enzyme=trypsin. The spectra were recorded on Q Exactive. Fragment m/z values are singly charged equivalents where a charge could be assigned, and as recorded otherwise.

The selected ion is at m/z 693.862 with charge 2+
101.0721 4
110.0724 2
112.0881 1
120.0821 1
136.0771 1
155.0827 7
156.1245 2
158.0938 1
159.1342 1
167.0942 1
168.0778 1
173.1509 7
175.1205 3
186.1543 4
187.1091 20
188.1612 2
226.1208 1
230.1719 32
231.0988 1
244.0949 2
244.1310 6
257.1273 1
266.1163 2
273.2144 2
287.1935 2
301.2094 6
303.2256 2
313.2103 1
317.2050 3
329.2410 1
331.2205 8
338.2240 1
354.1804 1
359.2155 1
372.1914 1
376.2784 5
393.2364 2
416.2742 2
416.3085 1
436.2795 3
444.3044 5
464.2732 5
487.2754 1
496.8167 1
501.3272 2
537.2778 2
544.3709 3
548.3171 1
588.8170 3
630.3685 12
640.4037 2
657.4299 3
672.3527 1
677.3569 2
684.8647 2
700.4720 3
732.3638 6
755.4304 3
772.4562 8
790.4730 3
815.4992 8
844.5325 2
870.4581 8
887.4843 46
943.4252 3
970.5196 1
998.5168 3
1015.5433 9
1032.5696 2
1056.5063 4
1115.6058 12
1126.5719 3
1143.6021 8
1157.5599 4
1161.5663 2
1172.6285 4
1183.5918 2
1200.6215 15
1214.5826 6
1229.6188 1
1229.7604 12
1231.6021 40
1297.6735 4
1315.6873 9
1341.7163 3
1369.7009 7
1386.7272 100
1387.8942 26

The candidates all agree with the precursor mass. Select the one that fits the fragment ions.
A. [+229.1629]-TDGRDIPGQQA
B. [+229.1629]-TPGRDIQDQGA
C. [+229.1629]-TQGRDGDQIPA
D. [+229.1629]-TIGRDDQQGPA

Chosen: D ([+229.1629]-TIGRDDQQGPA). Matched b and y ions stand at 4 for A, 3 for B, 5 for C and 15 for D.

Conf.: 99%
Assignments:
* 101.07 = immonium Q
* 112.09 = immonium R-NH3
* 187.11 = y2
* 226.12 = y3-H2O
* 230.17 = whole tag
* 244.13 = y3
* 303.23 = a1
* 331.22 = b1
* 354.18 = y4-H2O
* 372.19 = y4
* 416.31 = a2
* 444.30 = b2
* 501.33 = b3
* 640.40 = b4-NH3
* 657.43 = b4
* 684.86 = prec-H2O^2
* 755.43 = b5-NH3
* 772.46 = b5
* 870.46 = b6-NH3
* 887.48 = b6
* 943.43 = y9
* 998.52 = b7-NH3
* 1015.54 = b7
* 1056.51 = y10
* 1115.61 = a8
* 1126.57 = b8-NH3
* 1143.60 = b8
* 1172.63 = a9
* 1183.59 = b9-NH3
* 1200.62 = b9
* 1297.67 = b10
* 1386.73 = prec